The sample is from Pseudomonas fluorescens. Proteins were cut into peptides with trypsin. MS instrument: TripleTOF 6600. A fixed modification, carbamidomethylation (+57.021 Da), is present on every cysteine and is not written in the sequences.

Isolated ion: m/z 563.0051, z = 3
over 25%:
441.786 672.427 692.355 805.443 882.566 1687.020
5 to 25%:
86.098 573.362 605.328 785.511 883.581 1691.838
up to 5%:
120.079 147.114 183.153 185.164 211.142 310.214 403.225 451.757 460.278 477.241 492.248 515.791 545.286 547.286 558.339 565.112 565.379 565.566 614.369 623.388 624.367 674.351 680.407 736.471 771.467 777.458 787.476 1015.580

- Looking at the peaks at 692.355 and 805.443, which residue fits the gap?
  Subtraction gives 113.088, which matches the residue mass of leucine or isoleucine (L/I) (113.084).

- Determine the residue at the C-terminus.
  That is lysine (K).

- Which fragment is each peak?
  imm. L/I = 86.098; imm. F = 120.079; y1 = 147.114; internal LP = 211.142; internal PLV = 310.214; b7++ = 403.225; y8++ = 441.786; b8++ = 451.757; y4 = 460.278; internal KDTF = 492.248; b5 = 545.286; y5 = 573.362; b11++ = 614.369; y6 = 672.427; b6-H2O = 674.351; b6 = 692.355; y7 = 785.511; b7 = 805.443; y8 = 882.566; b9 = 1015.580

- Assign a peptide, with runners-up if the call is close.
  SIKDTFLPLVIEALK, probability 99%

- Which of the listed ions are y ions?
  y1, y4, y5, y6, y7 and y8.

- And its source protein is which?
  NADP/NAD-dependent aldehyde dehydrogenase PuuC (puuC, A0A5E7SS53), residues 313 to 327; the same sequence is also encoded elsewhere (other genes: 12).

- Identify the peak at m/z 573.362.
  Identity of m/z 573.362: y5 - the last 5 residues (IEALK), charge 1+.